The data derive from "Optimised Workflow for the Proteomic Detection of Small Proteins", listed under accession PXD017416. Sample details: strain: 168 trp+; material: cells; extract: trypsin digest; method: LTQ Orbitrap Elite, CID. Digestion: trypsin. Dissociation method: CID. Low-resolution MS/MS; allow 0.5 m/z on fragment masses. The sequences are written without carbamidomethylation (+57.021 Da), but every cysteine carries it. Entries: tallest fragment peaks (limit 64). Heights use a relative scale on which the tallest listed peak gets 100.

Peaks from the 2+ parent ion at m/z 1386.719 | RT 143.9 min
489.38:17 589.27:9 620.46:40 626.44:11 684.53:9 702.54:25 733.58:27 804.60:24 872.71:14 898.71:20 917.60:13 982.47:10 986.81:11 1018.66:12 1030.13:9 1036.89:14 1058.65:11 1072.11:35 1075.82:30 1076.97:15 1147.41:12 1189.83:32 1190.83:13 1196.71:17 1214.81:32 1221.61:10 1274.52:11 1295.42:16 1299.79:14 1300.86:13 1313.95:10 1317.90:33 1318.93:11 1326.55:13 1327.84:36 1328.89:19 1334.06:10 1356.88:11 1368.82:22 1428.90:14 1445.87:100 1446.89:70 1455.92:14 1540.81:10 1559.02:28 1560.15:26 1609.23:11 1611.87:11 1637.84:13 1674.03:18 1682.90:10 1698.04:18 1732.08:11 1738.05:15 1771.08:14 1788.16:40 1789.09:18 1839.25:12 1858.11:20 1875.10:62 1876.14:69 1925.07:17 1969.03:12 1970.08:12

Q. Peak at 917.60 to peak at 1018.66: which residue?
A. A difference of 101.06 is observed; it matches threonine (T), residue mass 101.05.

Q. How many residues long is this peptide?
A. Residues: 29.

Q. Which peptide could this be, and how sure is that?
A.
1) ALFALDAPVSGGDIGAQNGTLAIMVGGEK	very strong, 99%

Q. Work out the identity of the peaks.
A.
489.38 → y5
620.46 → y6
684.53 → b7-H2O
702.54 → b7
733.58 → y7
804.60 → y8
898.71 → b9
917.60 → y9
1018.66 → y10
1058.65 → y11-NH3
1075.82 → y11
1076.97 → y11 13C
1189.83 → y12
1190.83 → y12 13C
1196.71 → b13-H2O
1214.81 → b13
1299.79 → y13-H2O or a14
1317.90 → y13
1318.93 → y13 13C
1327.84 → b14
1328.89 → b14 13C
1356.88 → a15
1428.90 → y15-NH3
1445.87 → y15
1446.89 → y15 13C
1455.92 → b16
1559.02 → y16
1560.15 → y16 13C
1674.03 → y17
1698.04 → b18
1738.05 → b19-NH3
1771.08 → y19-NH3
1788.16 → y19
1789.09 → y19 13C
1858.11 → y20-NH3
1875.10 → y20
1876.14 → y20 13C

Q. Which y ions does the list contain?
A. y5, y6, y7, y8, y9, y10, y11, y12, y13, y15, y16, y17, y19 and y20.